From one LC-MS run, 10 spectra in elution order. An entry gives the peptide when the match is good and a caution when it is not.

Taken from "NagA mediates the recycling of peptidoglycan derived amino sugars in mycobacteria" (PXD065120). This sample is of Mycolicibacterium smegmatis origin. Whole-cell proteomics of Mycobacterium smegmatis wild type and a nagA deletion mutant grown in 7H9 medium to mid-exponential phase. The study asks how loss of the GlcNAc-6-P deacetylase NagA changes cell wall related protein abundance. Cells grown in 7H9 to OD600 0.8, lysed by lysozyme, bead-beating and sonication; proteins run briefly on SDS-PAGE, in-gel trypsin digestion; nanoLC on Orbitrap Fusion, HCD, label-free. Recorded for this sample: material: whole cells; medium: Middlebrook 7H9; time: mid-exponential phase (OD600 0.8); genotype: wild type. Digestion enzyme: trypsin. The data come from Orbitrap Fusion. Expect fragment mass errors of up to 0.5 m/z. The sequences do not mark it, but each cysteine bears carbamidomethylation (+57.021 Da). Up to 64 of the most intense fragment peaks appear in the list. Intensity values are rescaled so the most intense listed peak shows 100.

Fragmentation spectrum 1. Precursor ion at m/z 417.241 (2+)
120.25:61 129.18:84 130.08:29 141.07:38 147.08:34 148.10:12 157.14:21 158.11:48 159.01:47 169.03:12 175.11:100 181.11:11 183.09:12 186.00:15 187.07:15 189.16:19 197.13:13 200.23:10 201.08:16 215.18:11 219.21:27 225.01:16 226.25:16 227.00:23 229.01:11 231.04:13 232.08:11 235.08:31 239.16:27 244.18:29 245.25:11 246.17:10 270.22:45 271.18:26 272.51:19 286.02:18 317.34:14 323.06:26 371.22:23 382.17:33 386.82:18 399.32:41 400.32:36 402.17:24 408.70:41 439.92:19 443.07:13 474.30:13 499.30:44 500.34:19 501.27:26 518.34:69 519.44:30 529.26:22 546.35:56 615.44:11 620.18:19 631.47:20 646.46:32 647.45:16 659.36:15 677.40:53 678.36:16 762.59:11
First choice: RGGQFIR
How sure: 0.99
Modifications: none
Chemical formula: C36H60N14O9
Theoretical neutral mass: 832.4668 Da
From protein: Peptide chain release factor 3 (prfC, I7F834)
Order not shown by the fragments: G2-Q4
Fragment assignments: y1 at 175.11, y6 at 677.40, b4 at 399.32, b5 at 546.35, b6 at 659.36, y1-H2O at 157.14, y2-H2O at 270.22, b2-NH3 at 197.13, b5-NH3 at 529.26, a1 at 129.18, F immonium at 120.25, y6 isotope at 678.36

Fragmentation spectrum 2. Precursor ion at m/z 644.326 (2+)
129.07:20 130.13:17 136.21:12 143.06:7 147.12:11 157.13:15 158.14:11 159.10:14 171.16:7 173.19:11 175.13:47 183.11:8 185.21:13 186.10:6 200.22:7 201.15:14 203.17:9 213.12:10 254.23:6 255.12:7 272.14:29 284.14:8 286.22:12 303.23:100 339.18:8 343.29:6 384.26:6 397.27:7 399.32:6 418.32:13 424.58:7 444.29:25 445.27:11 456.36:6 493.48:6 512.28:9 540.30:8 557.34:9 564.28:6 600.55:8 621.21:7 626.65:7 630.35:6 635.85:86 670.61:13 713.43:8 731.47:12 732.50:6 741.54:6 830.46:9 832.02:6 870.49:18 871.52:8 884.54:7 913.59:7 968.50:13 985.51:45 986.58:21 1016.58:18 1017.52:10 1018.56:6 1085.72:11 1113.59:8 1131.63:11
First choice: RDWVIAEDGAR
How sure: 0.99
Modifications: none
Chemical formula: C55H86N18O18
Theoretical neutral mass: 1286.6367 Da
From protein: Protease 2 (MSMEG_5839, A0R4H9)
Order not shown by the fragments: I5-A6, G9-A10
Fragment assignments: y1 at 175.13, y3 at 303.23, y4 at 418.32, y7 at 731.47, y8 at 830.46, y9 at 1016.58, y10 at 1131.63, b2 at 272.14, b4 at 557.34, b6 at 741.54, b7 at 870.49, b8 at 985.51, y1-H2O at 157.13, y3-NH3 at 286.22, b2-H2O at 254.23, b2-NH3 at 255.12, b4-NH3 at 540.30, b8-NH3 at 968.50, a1 at 129.07, W immonium at 159.10, y7 isotope at 732.50, b7 isotope at 871.52, b8 isotope at 986.58, y9 isotope at 1017.52

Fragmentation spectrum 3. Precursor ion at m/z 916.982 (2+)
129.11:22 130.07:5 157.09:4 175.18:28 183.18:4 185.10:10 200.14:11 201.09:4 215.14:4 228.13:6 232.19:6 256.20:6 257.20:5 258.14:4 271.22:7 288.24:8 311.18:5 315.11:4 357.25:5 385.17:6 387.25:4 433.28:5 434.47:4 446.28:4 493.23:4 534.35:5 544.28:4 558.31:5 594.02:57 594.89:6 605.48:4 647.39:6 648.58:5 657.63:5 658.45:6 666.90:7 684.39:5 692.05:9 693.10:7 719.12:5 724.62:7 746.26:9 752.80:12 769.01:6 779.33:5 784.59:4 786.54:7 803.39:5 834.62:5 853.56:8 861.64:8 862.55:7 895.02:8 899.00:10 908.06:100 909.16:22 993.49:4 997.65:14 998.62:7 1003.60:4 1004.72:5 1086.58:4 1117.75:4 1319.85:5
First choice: IGGIDCAVLFAGSASVPAK
How sure: 0.55
Competing matches: QVTTTDRDESQALVLR picked at isotope +1 0.25
Fragment assignments for the first candidate: y3 at 315.11, y16 2+ at 803.39, b3 at 228.13, b8 at 786.54, b11 at 1117.75, y1-H2O at 129.11, a3 or y2-H2O at 200.14, prec-H2O 2+ at 908.06

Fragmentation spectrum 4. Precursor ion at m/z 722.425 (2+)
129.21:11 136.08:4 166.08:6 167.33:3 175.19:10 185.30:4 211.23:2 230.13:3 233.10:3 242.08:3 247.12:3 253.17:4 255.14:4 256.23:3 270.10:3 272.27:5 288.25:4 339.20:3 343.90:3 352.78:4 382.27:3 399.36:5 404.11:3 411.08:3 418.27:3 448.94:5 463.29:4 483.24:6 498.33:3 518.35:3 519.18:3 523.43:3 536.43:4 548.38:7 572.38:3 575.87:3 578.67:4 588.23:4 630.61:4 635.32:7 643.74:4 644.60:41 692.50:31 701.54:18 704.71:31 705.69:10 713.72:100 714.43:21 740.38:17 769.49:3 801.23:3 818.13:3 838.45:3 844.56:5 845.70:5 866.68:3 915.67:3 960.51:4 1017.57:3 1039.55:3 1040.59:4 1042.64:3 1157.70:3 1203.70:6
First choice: LRELIDRYPLR
How sure: 0.99
Modifications: none
Chemical formula: C65H110N20O17
Theoretical neutral mass: 1442.8358 Da
From protein: Adenylosuccinate lyase (purB, A0R4I6)
Order not shown by the fragments: L1-E3, L4-D6, Y8-P9
Fragment assignments: y1 at 175.19, y2 at 288.25, y4 at 548.38, y5 at 704.71, y5 2+ at 352.78, b3 at 399.36, b6 at 740.38, y9-NH3 at 1157.70, b2-NH3 at 253.17, b3-NH3 at 382.27, b8-NH3 at 1042.64, prec-H2O 2+ at 713.72, Y immonium at 136.08, y5 isotope at 705.69

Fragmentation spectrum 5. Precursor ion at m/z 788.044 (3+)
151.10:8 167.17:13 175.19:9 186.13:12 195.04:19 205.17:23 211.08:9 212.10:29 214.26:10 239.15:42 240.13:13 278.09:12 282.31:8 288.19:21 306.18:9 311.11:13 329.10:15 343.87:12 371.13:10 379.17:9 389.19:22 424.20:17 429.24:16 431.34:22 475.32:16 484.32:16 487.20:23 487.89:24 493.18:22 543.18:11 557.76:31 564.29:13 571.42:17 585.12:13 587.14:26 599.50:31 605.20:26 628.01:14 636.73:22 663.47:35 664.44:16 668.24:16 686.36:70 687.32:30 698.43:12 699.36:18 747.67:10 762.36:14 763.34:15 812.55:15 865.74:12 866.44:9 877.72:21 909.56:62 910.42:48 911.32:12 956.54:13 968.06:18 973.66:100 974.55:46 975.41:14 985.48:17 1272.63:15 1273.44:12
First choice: THGQFDPTTM(ox)GTVPNVGLM(ox)AQK
How sure: 0.90
Modifications: oxidation on M10 and oxidation on M19
Chemical formula: C100H160N28O34S2
Theoretical neutral mass: 2361.1093 Da
From protein: Isocitrate dehydrogenase [NADP] (MSMEG_1654, A0QSZ3)
Order not shown by the fragments: T1-H2, G3-Q4, P7-T9, M10-V13, P14-N15, G17-L18, M19-K22
Fragment assignments: y4 at 493.18, y6 at 663.47, y7 at 762.36, y9 at 973.66, b2 at 239.15, b4 at 424.20, b5 at 571.42, b6 at 686.36, b6 2+ at 343.87, b9 at 985.48, y4-H2O at 475.32, y9-NH3 at 956.54, b3-H2O at 278.09, b6-H2O at 668.24, b8-H2O at 866.44, b12-H2O at 1272.63, y6 isotope at 664.44, b6 isotope at 687.32, y9 isotope at 974.55, b12-H2O isotope at 1273.44

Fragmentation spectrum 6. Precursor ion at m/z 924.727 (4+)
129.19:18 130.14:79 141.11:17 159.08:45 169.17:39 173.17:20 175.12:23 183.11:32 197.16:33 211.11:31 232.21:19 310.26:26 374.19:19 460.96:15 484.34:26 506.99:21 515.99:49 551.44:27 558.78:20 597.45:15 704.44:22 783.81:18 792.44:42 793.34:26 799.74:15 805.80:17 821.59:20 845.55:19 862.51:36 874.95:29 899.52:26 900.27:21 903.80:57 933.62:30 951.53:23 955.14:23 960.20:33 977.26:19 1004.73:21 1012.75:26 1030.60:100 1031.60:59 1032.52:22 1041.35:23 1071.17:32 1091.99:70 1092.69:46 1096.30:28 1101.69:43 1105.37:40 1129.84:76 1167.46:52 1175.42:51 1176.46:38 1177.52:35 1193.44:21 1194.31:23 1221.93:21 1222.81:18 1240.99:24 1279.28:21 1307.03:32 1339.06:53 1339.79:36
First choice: ATVDVAGHTVIEKDANSSLVSNWTVAPAGTGSSVNLK
How sure: 0.90
Modifications: none
Chemical formula: C159H259N45O56
Theoretical neutral mass: 3694.8802 Da
From protein: KanY protein (MSMEI_6117, I7FUI2)
Order not shown by the fragments: A1-T2, V3-V5, A6-V10, I11-E12, K13-L19, S21-N22, W23-V25, G29-T30, G31-V34, N35-K37
Fragment assignments: y3 at 374.19, y7 at 704.44, y9 at 862.51, y10 at 933.62, y11 at 1030.60, y11 2+ at 515.99, y12 at 1101.69, y12 2+ at 551.44, y32 3+ at 1071.17, y35 3+ at 1175.42, b2 at 173.17, b10 at 951.53, b12 2+ at 597.45, b19 2+ at 955.14, b20 2+ at 1004.73, b22 2+ at 1105.37, y1-H2O at 129.19, b22-H2O 2+ at 1096.30, W immonium at 159.08, y11 isotope at 1031.60

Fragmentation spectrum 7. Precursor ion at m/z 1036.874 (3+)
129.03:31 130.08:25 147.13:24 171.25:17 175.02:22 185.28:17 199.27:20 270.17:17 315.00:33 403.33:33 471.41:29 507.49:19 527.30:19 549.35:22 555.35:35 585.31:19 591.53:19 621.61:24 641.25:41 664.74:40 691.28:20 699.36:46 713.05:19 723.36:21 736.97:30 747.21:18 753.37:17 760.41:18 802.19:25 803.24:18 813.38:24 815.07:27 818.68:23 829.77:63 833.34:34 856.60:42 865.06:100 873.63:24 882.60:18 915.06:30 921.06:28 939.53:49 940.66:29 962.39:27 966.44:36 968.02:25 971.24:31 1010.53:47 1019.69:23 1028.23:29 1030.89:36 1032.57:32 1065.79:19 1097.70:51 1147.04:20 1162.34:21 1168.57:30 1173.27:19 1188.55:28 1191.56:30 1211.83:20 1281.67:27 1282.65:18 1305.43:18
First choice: VLRGEPTPEEM(ox)AALM(ox)AVLASAGGGPAEPVKK
How sure: 0.99
Modifications: oxidation on M11 and oxidation on M15
Chemical formula: C134H226N36O44S2
Theoretical neutral mass: 3107.5995 Da
From protein: Acetyl-/propionyl-coenzyme A carboxylase AccE5 (MSMEI_1768, I7F9I8)
Order not shown by the fragments: V1-L2, R3-E5, P6-T7, P8-E9, E10-A13, L14-M15, G23-E27, P28-K30
Fragment assignments: y1 at 147.13, y4 at 471.41, y9 at 882.60, y10 at 939.53, y11 at 1010.53, y12 at 1097.70, y12 2+ at 549.35, y13 at 1168.57, y14 at 1281.67, y15 2+ at 691.28, y18 2+ at 856.60, y22 2+ at 1065.79, y29 3+ at 966.44, b5 at 555.35, b7 at 753.37, b13 2+ at 699.36, b15 2+ at 829.77, b16 2+ at 865.06, b18 2+ at 971.24, y1-H2O at 129.03, b24-H2O 2+ at 1162.34, a5 at 527.30, b3 2+ or a2 at 185.28, prec-H2O 3+ at 1030.89, y10 isotope at 940.66, y14 isotope at 1282.65

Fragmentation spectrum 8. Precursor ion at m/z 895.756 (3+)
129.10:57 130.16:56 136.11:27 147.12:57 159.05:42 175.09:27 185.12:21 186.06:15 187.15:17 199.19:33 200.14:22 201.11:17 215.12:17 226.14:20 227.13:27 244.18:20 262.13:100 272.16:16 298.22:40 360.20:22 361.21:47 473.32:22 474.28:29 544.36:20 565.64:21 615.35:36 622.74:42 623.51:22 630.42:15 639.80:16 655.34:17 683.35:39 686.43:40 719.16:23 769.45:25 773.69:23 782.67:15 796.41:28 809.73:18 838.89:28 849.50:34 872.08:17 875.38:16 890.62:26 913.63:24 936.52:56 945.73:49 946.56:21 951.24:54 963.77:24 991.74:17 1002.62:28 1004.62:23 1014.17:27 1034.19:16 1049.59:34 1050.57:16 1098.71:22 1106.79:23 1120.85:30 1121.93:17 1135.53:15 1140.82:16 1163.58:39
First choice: ATSGDNHLGGDDWDDRIVTWLVDK
How sure: 0.90
Modifications: none
Chemical formula: C116H173N33O41
Theoretical neutral mass: 2684.2467 Da
From protein: Chaperone protein DnaK (dnaK, A0QQC8)
Order not shown by the fragments: A1-S3, G4-H7, G9-D12, W13-I17, V18-W20
Fragment assignments: y1 at 147.12, y2 at 262.13, y3 at 361.21, y4 at 474.28, y12 2+ at 773.69, y16 2+ at 945.73, y21 3+ at 809.73, b7 at 683.35, b8 at 796.41, b17 2+ at 913.63, b20 2+ at 1106.79, y1-H2O at 129.10, y2-H2O at 244.18, b19-H2O 2+ at 1004.62, W immonium at 159.05

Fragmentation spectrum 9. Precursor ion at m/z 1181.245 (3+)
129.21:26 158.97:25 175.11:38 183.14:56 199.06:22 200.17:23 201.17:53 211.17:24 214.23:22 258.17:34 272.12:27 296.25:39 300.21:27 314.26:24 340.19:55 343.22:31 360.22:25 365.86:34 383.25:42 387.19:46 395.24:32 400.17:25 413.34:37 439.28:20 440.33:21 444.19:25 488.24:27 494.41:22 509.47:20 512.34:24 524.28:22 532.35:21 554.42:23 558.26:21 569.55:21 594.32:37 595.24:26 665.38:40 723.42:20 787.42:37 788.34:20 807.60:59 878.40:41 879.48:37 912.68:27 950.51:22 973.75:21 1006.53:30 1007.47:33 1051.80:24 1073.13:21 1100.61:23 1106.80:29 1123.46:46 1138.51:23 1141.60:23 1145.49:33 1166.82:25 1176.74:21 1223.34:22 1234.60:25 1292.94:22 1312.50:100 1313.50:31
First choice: AGLSGADVDYLEAHGTGTPLGDPIEVQAAAAAYGAGR
How sure: 0.90
Modifications: none
Chemical formula: C153H237N43O54
Theoretical neutral mass: 3540.7121 Da
From protein: Polyketide synthase (pks, Q3L885)
Order not shown by the fragments: A1-G2, L3-I24, E25-V26, A32-Y33, G34-G36
Fragment assignments: y1 at 175.11, y4 at 360.22, y6 at 594.32, y7 at 665.38, y10 at 878.40, y11 at 1006.53, y13 at 1234.60, b2 at 129.21, y4-NH3 at 343.22, b6-H2O at 439.28, a3 or y2-H2O at 214.23

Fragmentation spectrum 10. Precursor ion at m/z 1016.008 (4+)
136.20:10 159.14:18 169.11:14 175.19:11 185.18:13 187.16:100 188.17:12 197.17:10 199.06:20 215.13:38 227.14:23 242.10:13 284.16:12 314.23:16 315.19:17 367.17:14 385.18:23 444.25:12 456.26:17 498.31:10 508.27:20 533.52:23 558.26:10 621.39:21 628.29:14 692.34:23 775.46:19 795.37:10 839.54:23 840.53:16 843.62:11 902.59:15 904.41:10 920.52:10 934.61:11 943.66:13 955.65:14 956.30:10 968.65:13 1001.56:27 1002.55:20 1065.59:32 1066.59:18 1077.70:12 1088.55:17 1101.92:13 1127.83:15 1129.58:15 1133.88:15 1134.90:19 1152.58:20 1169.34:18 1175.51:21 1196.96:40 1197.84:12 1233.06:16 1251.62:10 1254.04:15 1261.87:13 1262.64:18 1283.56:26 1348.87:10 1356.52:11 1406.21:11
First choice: DVSTAWQLDAYRFEIPVIAHPTDALVSPEFAIEM(ox)GR
How sure: 0.99
Modifications: oxidation on M34
Chemical formula: C184H278N46O56S
Theoretical neutral mass: 4060.0041 Da
From protein: Uncharacterized oxidoreductase MSMEG_1603/MSMEI_1564 (MSMEG_1603, A0QSU4)
Order not shown by the fragments: D1-V2, S3-A5, Q7-I15, P16-A19, H20-L25, P28-E29, E33-G35
Fragment assignments: y1 at 175.19, y4 at 508.27, y5 at 621.39, y6 at 692.34, y7 at 839.54, y9 at 1065.59, y9 2+ at 533.52, y10 at 1152.58, y11 at 1251.62, y17 2+ at 943.66, y21 2+ at 1133.88, y30 3+ at 1134.90, y31 3+ at 1196.96, b2 at 215.13, b19 2+ at 1088.55, b2-H2O at 197.17, b3-H2O at 284.16, b4-H2O at 385.18, b5-H2O at 456.26, a2 at 187.16, y25 2+ or b25 2+ at 1406.21, Y immonium at 136.20, W immonium at 159.14, y7 isotope at 840.53, y9 isotope at 1066.59